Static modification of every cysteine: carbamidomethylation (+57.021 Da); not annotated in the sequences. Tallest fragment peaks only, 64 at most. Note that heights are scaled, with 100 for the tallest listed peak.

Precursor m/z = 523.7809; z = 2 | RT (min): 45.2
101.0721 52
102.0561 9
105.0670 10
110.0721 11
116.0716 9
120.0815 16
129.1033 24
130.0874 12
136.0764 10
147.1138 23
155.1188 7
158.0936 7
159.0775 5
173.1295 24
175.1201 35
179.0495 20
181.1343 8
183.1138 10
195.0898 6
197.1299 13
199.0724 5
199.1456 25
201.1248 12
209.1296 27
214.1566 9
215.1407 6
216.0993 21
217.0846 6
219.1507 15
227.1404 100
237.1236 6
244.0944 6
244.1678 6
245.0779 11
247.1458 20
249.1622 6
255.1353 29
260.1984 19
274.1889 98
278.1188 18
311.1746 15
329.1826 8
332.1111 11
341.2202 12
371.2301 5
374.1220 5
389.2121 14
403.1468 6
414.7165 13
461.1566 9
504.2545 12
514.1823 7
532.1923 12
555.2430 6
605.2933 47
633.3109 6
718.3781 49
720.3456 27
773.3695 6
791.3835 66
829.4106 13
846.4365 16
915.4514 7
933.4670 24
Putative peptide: LSQLTDDVR - secure
Modified residues: none; Monoisotopic mass: 1045.5404 Da; Mass error: +6.5 ppm; Bonds covered: 7 of 8; Organism: Candida albicans; Measured neutral mass: 1045.547 Da
Peak assignments:
101.0721 52 immonium Q
102.0561 9 unknown
105.0670 10 unknown
110.0721 11 unknown
116.0716 9 unknown
120.0815 16 unknown
129.1033 24 unknown
130.0874 12 unknown
136.0764 10 unknown
147.1138 23 unknown
155.1188 7 unknown
158.0936 7 y1-NH3
159.0775 5 unknown
173.1295 24 a2
175.1201 35 y1
179.0495 20 unknown
181.1343 8 unknown
183.1138 10 b2-H2O
195.0898 6 unknown
197.1299 13 unknown
199.0724 5 unknown
199.1456 25 unknown
201.1248 12 b2
209.1296 27 unknown
214.1566 9 unknown
215.1407 6 unknown
216.0993 21 unknown
217.0846 6 unknown
219.1507 15 unknown
227.1404 100 unknown
237.1236 6 unknown
244.0944 6 unknown
244.1678 6 unknown
245.0779 11 unknown
247.1458 20 unknown
249.1622 6 unknown
255.1353 29 unknown
260.1984 19 unknown
274.1889 98 y2
278.1188 18 unknown
311.1746 15 b3-H2O
329.1826 8 b3
332.1111 11 TDD internal
341.2202 12 unknown
371.2301 5 unknown
374.1220 5 unknown
389.2121 14 y3
403.1468 6 unknown
414.7165 13 y7-H2O++
461.1566 9 unknown
504.2545 12 unknown
514.1823 7 unknown
532.1923 12 unknown
555.2430 6 unknown
605.2933 47 y5
633.3109 6 unknown
718.3781 49 y6
720.3456 27 unknown
773.3695 6 b7
791.3835 66 unknown
829.4106 13 y7-NH3
846.4365 16 y7
915.4514 7 y8-H2O
933.4670 24 y8

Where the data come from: Sample: Candida albicans. Experimental condition: material: isolated mitochondria; extract: FASP trypsin digest. The proteins had been digested by trypsin. Tandem mass spectra were obtained on LTQ Orbitrap Elite by means of HCD fragmentation.